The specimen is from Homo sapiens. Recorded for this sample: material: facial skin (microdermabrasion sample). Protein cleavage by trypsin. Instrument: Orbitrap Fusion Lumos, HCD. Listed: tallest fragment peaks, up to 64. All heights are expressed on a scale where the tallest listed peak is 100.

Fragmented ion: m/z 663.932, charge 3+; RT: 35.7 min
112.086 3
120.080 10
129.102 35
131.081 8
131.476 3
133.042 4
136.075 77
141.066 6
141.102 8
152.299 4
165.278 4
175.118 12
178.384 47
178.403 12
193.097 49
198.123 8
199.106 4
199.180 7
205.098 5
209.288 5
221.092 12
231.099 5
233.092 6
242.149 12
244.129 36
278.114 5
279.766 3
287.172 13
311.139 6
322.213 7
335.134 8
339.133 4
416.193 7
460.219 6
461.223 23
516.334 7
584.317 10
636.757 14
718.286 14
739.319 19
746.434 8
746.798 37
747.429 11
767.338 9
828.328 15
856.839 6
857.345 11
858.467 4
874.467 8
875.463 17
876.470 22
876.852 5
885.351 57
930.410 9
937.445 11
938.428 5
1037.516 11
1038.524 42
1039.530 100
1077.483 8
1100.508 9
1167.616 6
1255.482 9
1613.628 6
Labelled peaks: 175.118 (y1), 739.319 (y6), 636.757 (y10^2), 746.798 (y12^2), 828.328 (y13^2), 856.839 (y14^2), 885.351 (y15^2), 221.092 (b2), 278.114 (b3), 335.134 (b4), 718.286 (b7), 1255.482 (y10-NH3), 193.097 (a2), 112.086 (Imm-R-NH3), 133.042 (Imm-C(cam)), 136.075 (Imm-Y), 857.345 (y14^2 iso1)
Proposed sequence: GYGGYGYGC[+57.0215]C[+57.0215]RPSC[+57.0215]YGR
Reliability: 0.90
Chemical formula: C83H116N26O26S3
Monoisotopic mass: 1988.7716 Da
Share of listed intensity explained: 37%
Cleavages seen: 7 of 16
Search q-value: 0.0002
Protein's organism: Homo sapiens
Residues the ladder does not order: G1-Y2, G6-Y7, G8-R11, P12-G16